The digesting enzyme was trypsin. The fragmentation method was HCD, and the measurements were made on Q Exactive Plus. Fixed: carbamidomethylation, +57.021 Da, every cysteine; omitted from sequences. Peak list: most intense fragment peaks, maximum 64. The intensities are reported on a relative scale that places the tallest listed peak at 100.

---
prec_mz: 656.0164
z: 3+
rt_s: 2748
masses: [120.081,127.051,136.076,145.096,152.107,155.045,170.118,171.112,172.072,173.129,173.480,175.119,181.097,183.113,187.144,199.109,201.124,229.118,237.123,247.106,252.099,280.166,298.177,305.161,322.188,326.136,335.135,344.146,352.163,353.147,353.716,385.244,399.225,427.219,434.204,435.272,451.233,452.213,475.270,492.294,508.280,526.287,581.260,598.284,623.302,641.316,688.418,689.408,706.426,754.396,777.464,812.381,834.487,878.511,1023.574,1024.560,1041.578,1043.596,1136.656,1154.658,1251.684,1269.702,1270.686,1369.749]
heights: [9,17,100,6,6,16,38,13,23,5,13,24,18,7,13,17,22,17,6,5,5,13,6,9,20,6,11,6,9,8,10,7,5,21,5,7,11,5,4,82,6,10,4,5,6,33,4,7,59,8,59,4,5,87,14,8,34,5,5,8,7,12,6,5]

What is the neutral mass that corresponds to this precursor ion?
Subtract 1.00728 from the m/z and multiply the result by 3: 1965.027 Da.

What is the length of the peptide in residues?
Length: 17 residues.

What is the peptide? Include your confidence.
GNPTVEVDLYTAK[hydroxyisobutyryl]GLFR (0.90)

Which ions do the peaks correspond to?
imm. Y 136.076, y7 878.511, y4 492.294, y6 777.464, y5 706.426, y8 1041.578, internal PTVEVD 641.316, y1 175.119, b2 172.072, internal TV 201.124, internal PTVE 427.219, y2 322.188, internal PT-H2O 181.097, internal PT 199.109, internal VE 229.118, b2-NH3 155.045, internal GL 171.112, internal PTV-H2O 280.166, b5-H2O 451.233, y5++ 353.716, internal PTVEV 526.287, b4-H2O 352.163, y2-NH3 305.161, imm. F 120.081, y9 1154.658, b4-NH3 353.147, internal K[hydroxyisobutyryl]GL 385.244, y3 435.272, internal TV-H2O 183.113, y10-H2O 1251.684, internal EVD 344.146, internal EVD-H2O 326.136, internal PTV 298.177, b6 598.284, internal TV-CO 173.129, b3-NH3 252.099, y9-H2O 1136.656, b5-NH3 452.213, b8 812.381, y4-NH3 475.270, b6-NH3 581.260

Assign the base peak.
The identity of the m/z 136.076 peak is imm. Y: the immonium ion of tyrosine.

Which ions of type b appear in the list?
b2, b6 and b8.

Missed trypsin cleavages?
None.